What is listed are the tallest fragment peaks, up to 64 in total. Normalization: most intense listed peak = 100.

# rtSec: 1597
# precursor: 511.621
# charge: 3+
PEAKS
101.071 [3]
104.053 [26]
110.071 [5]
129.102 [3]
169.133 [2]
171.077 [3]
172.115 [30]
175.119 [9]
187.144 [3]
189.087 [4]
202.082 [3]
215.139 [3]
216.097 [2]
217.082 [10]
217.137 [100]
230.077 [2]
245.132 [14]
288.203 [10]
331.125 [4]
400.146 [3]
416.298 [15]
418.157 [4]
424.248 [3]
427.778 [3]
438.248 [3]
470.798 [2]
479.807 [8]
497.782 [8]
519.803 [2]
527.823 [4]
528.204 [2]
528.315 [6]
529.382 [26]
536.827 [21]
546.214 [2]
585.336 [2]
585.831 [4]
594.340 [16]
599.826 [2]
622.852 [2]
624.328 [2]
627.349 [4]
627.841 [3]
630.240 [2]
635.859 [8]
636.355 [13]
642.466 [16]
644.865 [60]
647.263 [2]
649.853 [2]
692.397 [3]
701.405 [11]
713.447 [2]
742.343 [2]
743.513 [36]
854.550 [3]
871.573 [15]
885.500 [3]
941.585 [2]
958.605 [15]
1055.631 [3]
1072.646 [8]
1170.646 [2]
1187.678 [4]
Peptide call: MITDNSQTILKLR (0.99)
Modifications: none | Formula: C65H117N19O21S | Backbone bonds with an ion: 12 of 12 | From protein: Vitamin B12-dependent ribonucleotide reductase (Amuc_1970, B2UNR7) | Protein positions: 1-13 | Taxon: Akkermansia muciniphila | Observed mass: 1531.841 Da
Marked peaks: {"y1 +R": 175.119, "y2 +L": 288.203, "y3 +K": 416.298, "y4 +L": 529.382, "y5 +I": 642.466, "y6 +T": 743.513, "y7 +Q": 871.573, "y8 +S": 958.605, "y8 2+": 479.807, "y9 +N": 1072.646, "y9 2+": 536.827, "y10 +D": 1187.678, "y10 2+": 594.340, "y11 2+ +T": 644.865, "y12 2+ +I": 701.405, "b2 +MI": 245.132, "y7-NH3": 854.550, "y7-NH3 2+": 427.778, "y8-NH3": 941.585, "y8-H2O 2+": 470.798, "y9-H2O 2+": 527.823, "y9-NH3 2+": 528.315, "y10-NH3": 1170.646, "y10-H2O 2+": 585.336, "y10-NH3 2+": 585.831, "y11-H2O 2+": 635.859, "y11-NH3 2+": 636.355, "y12-H2O 2+": 692.397, "a2": 217.137, "int. IT-CO": 187.144, "int. TD-CO": 189.087, "int. NS": 202.082, "int. IT": 215.139, "int. SQ": 216.097, "int. TD": 217.082, "int. DN": 230.077, "int. TDN": 331.125, "int. TDNS": 418.157, "imm. Q": 101.071, "imm. M": 104.053}

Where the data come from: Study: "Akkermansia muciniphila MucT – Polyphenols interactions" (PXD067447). Organism of origin: Akkermansia muciniphila ATCC BAA-835. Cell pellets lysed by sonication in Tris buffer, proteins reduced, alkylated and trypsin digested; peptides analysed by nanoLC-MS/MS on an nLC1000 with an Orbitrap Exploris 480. Recorded for this sample: strain: MucT (ATCC BAA-835); material: cells; medium: basal medium; treatment: vehicle control; time: 12 h. Cleaved with trypsin. Acquisition details: instrument Orbitrap Exploris 480, fragmentation HCD.